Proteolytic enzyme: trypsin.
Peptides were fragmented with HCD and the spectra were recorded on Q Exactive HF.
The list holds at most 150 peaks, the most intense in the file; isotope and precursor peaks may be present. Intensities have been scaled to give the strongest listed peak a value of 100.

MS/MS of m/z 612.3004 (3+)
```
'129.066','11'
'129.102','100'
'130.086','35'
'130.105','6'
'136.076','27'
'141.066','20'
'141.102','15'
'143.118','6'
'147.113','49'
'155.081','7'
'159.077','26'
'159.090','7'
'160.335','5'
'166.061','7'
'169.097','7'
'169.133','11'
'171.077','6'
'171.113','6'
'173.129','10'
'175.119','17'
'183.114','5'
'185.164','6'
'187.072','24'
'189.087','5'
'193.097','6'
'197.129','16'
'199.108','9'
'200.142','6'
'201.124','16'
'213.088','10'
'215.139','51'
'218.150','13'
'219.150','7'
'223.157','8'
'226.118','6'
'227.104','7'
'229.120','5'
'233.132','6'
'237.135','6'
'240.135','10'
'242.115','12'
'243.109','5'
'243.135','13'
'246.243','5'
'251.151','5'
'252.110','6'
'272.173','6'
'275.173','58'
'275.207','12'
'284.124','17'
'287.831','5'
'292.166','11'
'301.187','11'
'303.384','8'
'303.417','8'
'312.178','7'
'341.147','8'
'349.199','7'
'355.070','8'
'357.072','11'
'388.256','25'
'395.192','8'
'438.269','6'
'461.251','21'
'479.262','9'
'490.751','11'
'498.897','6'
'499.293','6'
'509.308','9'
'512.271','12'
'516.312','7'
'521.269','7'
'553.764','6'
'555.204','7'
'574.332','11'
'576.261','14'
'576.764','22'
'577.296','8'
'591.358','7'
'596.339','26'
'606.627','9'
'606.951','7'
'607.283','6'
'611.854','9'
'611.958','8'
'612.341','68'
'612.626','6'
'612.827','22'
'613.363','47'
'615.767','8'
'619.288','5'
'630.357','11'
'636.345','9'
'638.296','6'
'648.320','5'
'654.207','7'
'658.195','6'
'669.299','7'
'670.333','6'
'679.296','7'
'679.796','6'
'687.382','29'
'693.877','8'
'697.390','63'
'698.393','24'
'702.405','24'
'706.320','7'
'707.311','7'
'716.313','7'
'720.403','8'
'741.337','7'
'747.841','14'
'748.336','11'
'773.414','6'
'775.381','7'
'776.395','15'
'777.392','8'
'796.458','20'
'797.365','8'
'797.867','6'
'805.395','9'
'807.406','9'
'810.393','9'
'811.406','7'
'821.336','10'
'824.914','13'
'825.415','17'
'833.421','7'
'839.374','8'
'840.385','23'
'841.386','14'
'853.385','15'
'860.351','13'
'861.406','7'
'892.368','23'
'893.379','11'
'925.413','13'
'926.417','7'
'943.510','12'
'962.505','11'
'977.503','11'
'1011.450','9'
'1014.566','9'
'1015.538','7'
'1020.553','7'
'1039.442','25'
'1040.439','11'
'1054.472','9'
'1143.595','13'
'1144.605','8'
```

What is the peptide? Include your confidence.
* GEFDDKEAFVTSAYKK, very high

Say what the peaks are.
129.102 y1-H2O | 697.390 y6 | 147.113 y1 | 130.086 y1-NH3 | 136.076 Imm-Y | 596.339 y5 | 159.077 a2 | 1039.442 b9 | 698.393 y6 isotope | 187.072 b2 | 892.368 b8 | 796.458 y7 | 825.415 y14(2+) isotope | 824.914 y14(2+) | 1143.595 y10 | 943.510 y8 | 275.207 y2 | 1040.439 b9 isotope | 893.379 b8 isotope | 821.336 b7 | 509.308 y4 | 606.627 prec-NH3(3+) | 1014.566 y9 | 636.345 y11(2+) | 1144.605 y10 isotope | 693.877 y12(2+) | 349.199 y6(2+) | 438.269 y3 | 130.105 y1-H2O isotope